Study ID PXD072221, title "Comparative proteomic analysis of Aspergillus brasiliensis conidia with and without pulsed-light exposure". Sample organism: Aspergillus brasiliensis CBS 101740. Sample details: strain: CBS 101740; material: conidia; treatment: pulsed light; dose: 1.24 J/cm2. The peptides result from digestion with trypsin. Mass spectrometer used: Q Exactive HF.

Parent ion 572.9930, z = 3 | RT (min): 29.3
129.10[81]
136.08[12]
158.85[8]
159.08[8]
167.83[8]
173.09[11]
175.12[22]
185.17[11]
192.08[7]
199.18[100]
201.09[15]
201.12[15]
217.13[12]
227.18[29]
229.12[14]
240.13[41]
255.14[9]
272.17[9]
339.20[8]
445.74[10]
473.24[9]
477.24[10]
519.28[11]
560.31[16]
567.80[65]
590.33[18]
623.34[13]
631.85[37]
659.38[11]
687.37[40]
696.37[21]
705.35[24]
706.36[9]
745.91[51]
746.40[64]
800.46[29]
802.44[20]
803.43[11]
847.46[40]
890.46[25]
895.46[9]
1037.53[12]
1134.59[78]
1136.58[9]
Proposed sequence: IIVEKPFGKDLQSSR
Probability correct: 0.99
PTMs: none
Precursor error: +0.1 ppm
Explained intensity: 60%
Backbone bonds with an ion: 11 of 14
Taxon: Aspergillus brasiliensis
Precursor neutral mass: 1715.957 Da
What each peak is: 175.12: y1 +R | 477.24: y4 +QSS | 590.33: y5 +L | 705.35: y6 +D | 890.46: y8 +GK | 445.74: y8^2 | 1037.53: y9 +F | 519.28: y9^2 | 1134.59: y10 +P | 567.80: y10^2 | 631.85: y11^2 +K | 696.37: y12^2 +E | 745.91: y13^2 +V | 802.44: y14^2 +I | 227.18: b2 +II | 623.34: y11-NH3^2 | 199.18: a2 | 201.12: internal VE-CO | 229.12: internal VE | 746.40: y13^2 iso1